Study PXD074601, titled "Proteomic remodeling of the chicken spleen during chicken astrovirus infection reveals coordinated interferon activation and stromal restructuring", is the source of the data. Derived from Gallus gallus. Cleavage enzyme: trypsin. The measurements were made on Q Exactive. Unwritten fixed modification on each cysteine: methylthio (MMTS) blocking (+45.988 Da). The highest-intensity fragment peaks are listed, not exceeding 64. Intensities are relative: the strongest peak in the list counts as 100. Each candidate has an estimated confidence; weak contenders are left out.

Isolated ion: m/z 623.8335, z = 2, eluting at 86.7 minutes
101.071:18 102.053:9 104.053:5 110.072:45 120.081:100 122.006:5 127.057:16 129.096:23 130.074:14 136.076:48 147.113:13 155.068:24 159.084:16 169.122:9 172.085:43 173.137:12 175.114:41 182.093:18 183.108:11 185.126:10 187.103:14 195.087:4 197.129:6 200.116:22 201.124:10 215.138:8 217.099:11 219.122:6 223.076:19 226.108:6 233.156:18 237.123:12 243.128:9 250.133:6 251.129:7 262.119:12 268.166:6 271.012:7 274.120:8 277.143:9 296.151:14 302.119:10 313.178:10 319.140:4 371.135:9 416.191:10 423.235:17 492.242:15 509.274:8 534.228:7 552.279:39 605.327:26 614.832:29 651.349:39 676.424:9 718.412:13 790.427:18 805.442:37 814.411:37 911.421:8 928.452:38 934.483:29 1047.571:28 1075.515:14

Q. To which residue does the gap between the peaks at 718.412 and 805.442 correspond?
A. A residue mass of 87.032, that of serine (S), matches the observed gap of 87.030.

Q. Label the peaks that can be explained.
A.
* 101.071 = a1+
* 182.093 = b2-H2O+
* 492.242 = y4+
* 605.327 = y5+
* 614.832 = precursor-H2O++
* 718.412 = y6+
* 805.442 = y7+
* 934.483 = y8+
* 1047.571 = y9+

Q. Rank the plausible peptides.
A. QALESILTSER
Conf.: very strong
Likely interfering peptide: GNFNYVEFTR, 2+, precursor 623.80. Ions: b3+ 319.140, y3+ 423.235, y4+ 552.279, y5+ 651.349, y6+ 814.411, y7+ 928.452, y8+ 1075.515